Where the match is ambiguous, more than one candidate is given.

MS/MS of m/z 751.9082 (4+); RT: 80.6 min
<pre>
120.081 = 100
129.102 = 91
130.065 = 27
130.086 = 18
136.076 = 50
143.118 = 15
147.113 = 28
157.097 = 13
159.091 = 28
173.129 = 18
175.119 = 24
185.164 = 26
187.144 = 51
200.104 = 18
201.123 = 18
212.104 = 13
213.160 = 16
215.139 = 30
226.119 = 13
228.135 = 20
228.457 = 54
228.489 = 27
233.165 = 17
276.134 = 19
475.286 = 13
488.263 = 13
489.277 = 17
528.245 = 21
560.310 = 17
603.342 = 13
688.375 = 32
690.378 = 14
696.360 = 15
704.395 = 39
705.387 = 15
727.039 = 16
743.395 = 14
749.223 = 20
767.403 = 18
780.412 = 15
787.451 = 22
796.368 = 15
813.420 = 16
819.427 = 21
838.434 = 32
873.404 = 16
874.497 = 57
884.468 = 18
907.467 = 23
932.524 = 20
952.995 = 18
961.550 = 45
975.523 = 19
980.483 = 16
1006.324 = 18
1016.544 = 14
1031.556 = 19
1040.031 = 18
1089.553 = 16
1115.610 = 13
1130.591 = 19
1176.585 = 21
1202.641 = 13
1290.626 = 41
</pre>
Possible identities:
* FQQTQYLALPERAELAASLGLTQTQVK, 0.90
Mods: none
Formula: C134H218N36O42
Calculated monoisotopic mass: 3003.6029 Da
Precursor mass error: +0.3 ppm
Explained intensity: 32%
Bonds covered: 9 of 26
Observed mass: 3003.604 Da
Fragment annotation: 120.081 F immonium, 129.102 y1-H2O, 130.086 y1-NH3, 136.076 Y immonium, 147.113 y1, 276.134 b2, 475.286 y4, 603.342 y5, 704.395 y6, 796.368 b6, 838.434 b14++, 874.497 y8, 980.483 b8

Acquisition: The sample under study is from Homo sapiens. Recorded for this sample: strain: HEK-293T; material: nuclear extract; extract: mNeonGreen-Trap immunoprecipitation. Digestion of the proteins employed trypsin. Tandem mass spectra were obtained on Orbitrap Exploris 480 by means of HCD fragmentation.